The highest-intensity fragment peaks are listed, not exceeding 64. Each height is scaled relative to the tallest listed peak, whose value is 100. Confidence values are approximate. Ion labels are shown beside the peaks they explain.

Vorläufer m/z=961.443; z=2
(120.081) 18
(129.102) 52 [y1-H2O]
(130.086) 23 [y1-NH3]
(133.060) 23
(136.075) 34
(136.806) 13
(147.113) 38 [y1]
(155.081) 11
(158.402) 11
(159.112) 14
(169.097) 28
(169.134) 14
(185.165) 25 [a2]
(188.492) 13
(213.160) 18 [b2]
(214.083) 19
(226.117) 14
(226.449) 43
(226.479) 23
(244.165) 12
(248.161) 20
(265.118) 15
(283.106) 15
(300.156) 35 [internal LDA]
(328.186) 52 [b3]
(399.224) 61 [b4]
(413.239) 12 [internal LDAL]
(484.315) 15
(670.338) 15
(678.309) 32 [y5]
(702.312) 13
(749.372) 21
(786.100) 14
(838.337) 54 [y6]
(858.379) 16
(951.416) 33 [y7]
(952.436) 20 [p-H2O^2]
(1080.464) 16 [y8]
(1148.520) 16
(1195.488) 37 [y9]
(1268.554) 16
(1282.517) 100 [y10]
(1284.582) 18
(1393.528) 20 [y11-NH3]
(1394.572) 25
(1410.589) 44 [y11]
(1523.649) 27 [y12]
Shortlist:
1. VLDALQSDELC[Carbamidomethyl]AC[Carbamidomethyl]NWK	very high
Modifications: carbamidomethylation on C11 and carbamidomethylation on C13
Theoretical neutral mass: 1920.8710 Da
Matched intensity: 58%
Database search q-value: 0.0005

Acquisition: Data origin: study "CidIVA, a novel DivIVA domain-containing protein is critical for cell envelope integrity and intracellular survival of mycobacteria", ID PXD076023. The sample: organism: Mycobacterium smegmatis; material: cell lysate immunoprecipitate; treatment: anti-FLAG pull-down; time: 12 h growth. Enzymatic digestion was performed using trypsin. The peptide ions were fragmented by HCD; the mass spectrometer was orbitrap.